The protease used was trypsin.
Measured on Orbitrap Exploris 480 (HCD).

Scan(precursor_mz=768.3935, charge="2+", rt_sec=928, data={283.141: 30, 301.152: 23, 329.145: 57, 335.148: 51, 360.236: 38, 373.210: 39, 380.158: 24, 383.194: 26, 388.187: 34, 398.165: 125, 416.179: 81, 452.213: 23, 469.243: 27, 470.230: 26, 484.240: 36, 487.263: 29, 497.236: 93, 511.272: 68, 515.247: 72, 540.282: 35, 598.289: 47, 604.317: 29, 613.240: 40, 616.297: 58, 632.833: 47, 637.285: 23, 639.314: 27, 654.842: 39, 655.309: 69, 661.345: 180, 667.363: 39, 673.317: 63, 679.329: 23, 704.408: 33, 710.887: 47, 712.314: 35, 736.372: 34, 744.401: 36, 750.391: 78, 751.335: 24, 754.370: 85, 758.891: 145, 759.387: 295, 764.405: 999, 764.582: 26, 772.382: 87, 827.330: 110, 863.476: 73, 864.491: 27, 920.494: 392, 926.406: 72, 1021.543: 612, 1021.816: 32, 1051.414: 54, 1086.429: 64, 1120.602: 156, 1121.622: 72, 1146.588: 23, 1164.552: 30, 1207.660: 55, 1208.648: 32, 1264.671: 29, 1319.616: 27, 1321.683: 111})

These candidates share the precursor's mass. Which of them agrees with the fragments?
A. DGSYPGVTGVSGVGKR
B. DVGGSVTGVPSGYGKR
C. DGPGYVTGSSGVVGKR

Selected: B, DVGGSVTGVPSGYGKR. Matched b and y ions: 2 for A, 21 for B and 2 for C.

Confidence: very high
Identified fragments:
- 360.236: y_3
- 667.363: y_6
- 764.405: y_7
- 863.476: y_8
- 920.494: y_9
- 1021.543: y_10
- 511.272: y_10++
- 1120.602: y_11
- 1207.660: y_12
- 604.317: y_12++
- 1264.671: y_13
- 632.833: y_13++
- 1321.683: y_14
- 661.345: y_14++
- 710.887: y_15++
- 329.145: b_4
- 416.179: b_5
- 515.247: b_6
- 616.297: b_7
- 673.317: b_8
- 772.382: b_9
- 398.165: b_5-H2O
- 497.236: b_6-H2O
- 598.289: b_7-H2O
- 655.309: b_8-H2O
- 754.370: b_9-H2O
- 301.152: a_4
- 759.387: parent-H2O++